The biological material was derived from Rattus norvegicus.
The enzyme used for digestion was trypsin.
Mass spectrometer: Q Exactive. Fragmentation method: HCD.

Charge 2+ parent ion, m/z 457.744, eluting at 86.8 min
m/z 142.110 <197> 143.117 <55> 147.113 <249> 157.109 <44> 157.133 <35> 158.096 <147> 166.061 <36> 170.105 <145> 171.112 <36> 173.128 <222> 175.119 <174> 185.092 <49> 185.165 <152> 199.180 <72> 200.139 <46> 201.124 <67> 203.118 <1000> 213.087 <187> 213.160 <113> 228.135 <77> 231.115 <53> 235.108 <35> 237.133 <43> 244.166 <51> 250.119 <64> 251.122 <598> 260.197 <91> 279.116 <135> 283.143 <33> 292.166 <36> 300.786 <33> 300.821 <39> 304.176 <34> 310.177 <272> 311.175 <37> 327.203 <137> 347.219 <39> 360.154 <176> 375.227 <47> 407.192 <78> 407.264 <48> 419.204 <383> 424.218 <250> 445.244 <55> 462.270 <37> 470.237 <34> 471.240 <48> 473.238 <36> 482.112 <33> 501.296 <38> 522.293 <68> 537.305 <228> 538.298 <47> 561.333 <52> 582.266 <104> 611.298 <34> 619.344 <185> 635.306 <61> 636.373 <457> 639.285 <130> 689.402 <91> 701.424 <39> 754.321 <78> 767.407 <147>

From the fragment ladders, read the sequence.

The precursor, m/z 457.744 with charge state 2+, has neutral mass 913.473 Da.

y series, C-terminal residue first, counted from water plus a proton (19.018):
y1 147.113: +128.095 = K
y2 310.177: +163.064 = Y
y3 424.218: +114.041 = N
y4 537.305: +113.087 = L/I
y5 636.373: +99.068 = V
y6 767.407: +131.034 = M
Delta (MH+ - last y): 147.07 = F

Answer: the peptide is FMVLNYK, with calculated mass 913.473 Da. The mass differences alone cannot distinguish L from I.

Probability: 99%
Marked peaks: y1 (147.113); y2 (310.177); y3 (424.218); y4 (537.305); y5 (636.373); y6 (767.407); b2 (279.116); y2-H2O (292.166); y3-NH3 (407.192); y5-NH3 (619.344); a2 (251.122); internal VLN (327.203)
Likely interfering peptide: RFDYGDPDFIK, 3+, precursor 458.22. Ions: y2 (260.197); b2 (304.176); y3 (407.264); b3 (419.204); y4 (522.293); b4 (582.266); b5 (639.285); b6 (754.321)